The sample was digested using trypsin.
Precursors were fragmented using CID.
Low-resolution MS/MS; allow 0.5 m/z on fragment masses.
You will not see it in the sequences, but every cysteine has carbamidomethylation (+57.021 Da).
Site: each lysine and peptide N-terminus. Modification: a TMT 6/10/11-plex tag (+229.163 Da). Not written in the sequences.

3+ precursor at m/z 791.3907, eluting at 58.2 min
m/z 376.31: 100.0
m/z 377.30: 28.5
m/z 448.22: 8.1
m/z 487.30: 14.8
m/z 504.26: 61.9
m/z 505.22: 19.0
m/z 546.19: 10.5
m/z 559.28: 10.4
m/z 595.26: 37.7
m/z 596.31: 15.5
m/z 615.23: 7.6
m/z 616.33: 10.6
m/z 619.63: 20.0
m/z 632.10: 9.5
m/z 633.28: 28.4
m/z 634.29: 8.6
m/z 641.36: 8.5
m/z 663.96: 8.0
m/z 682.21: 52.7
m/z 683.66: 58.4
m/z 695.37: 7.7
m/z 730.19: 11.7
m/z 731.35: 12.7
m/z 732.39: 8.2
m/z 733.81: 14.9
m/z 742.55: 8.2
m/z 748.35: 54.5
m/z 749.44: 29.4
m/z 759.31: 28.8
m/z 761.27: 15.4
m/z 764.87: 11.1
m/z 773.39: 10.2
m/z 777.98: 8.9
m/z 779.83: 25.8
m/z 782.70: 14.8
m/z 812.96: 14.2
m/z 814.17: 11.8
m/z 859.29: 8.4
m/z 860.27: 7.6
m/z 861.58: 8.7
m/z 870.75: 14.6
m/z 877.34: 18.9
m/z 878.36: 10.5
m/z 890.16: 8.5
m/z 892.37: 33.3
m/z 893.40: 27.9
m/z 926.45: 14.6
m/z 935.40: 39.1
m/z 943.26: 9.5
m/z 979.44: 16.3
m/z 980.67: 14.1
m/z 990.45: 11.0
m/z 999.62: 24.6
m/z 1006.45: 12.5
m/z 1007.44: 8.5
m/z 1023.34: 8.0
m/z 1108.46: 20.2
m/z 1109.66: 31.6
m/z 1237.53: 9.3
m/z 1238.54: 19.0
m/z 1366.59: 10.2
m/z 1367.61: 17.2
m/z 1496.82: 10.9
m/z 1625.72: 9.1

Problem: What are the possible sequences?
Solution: FAFSPLSEEEEEDEQK
How sure: confident
Also possible: -

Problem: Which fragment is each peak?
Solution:
376.31 y1
504.26 y2
633.28 y3
748.35 y4
877.34 y5
1006.45 y6
448.22 b2
595.26 b3
682.21 b4
892.37 b6
979.44 b7
1108.46 b8
1237.53 b9
1366.59 b10
683.66 b10^2
812.96 b12^2
935.40 b14^2
615.23 y3-H2O
761.27 b5-H2O
377.30 y1 M+1
505.22 y2 M+1
596.31 b3 M+1
634.29 y3 M+1
749.44 y4 M+1
878.36 y5 M+1
1007.44 y6 M+1

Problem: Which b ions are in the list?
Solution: b2, b3, b4, b6, b7, b8, b9, b10, b12 and b14.

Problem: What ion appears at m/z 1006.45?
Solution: The peak at m/z 1006.45 comes from y6, that is, the last 6 residues (EEDEQK), charge 1+.

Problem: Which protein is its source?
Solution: Transmembrane protein 87A (TMEM87A, Q8NBN3), residues 469 to 484.

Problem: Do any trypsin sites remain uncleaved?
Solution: Missed sites: 0.